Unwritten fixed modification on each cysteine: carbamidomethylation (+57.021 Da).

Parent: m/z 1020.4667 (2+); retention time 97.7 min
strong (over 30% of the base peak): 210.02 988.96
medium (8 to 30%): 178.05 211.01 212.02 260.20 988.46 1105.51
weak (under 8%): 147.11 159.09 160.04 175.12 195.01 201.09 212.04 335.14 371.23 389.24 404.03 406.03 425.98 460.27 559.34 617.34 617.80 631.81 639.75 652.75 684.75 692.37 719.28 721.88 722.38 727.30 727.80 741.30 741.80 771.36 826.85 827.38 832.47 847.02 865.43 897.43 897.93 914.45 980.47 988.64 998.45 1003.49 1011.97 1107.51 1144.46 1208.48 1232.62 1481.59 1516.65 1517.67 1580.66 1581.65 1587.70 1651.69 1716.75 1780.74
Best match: MDNSRDLNM(ox)DCIVAEIK [almost certain]
PTMs: oxidation on M9; Calculated monoisotopic mass: 2038.9122 Da; Mass error: +3.3 ppm; Matched intensity: 39%; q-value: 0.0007; Order not shown by the fragments: M1-D2, N3-D6, L7-D10
Fragment assignments:
m/z 147.11: y1
m/z 260.20: y2
m/z 371.23: y3-H2O
m/z 389.24: y3
m/z 460.27: y4
m/z 559.34: y5
m/z 684.75: b11²⁺
m/z 719.28: b6
m/z 741.30: b12²⁺
m/z 741.80: b12²⁺ M+1
m/z 832.47: y7
m/z 865.43: y15-CH4SO²⁺
m/z 897.43: y15²⁺
m/z 897.93: y15²⁺ M+1
m/z 988.46: precursor-CH4SO²⁺
m/z 988.96: precursor-CH4SO²⁺ M+1
m/z 1144.46: b10-CH4SO
m/z 1208.48: b10
m/z 1481.59: b12
m/z 1516.65: b13-CH4SO
m/z 1517.67: b13-CH4SO M+1
m/z 1580.66: b13
m/z 1581.65: b13 M+1
m/z 1587.70: b14-CH4SO
m/z 1651.69: b14
m/z 1716.75: b15-CH4SO
m/z 1780.74: b15

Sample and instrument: Organisms in this study: Homo sapiens and Mus musculus. The sample was digested using trypsin. Run on Q Exactive.